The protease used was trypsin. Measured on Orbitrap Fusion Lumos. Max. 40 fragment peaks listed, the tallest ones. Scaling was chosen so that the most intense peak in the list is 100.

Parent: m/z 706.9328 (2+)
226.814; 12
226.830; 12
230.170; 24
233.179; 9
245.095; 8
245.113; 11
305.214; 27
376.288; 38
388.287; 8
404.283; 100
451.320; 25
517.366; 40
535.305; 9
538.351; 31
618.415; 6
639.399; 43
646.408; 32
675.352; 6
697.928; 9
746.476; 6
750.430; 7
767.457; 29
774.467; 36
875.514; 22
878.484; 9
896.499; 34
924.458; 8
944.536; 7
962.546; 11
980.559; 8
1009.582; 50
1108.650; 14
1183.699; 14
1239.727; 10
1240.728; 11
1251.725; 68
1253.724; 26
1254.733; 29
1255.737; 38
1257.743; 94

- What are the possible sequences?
  1. [TMTpro]-VIEQTSK[TMTpro] 99%

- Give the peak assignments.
  b1 (404.283) | y6 (1009.582) | y3 (639.399) | b2 (517.366) | a1 (376.288) | b4 (774.467) | y5 (896.499) | b3 (646.408) | y2 (538.351) | y4 (767.457) | intact tag (305.214) | y1 (451.320) | b5 (875.514) | b6 (962.546) | p-H2O++ (697.928) | y5-H2O (878.484) | y4-NH3 (750.430) | b6-H2O (944.536) | a4 (746.476) | a3 (618.415)

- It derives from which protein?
  ATP-dependent Clp protease proteolytic subunit (clpP, Q6MH11), residues 18 to 24.

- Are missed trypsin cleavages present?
  Missed sites: 0.

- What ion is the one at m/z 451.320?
  That peak, m/z 451.320, is y1: the last residue (K), charge 1+.

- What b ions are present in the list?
  b1, b2, b3, b4, b5 and b6.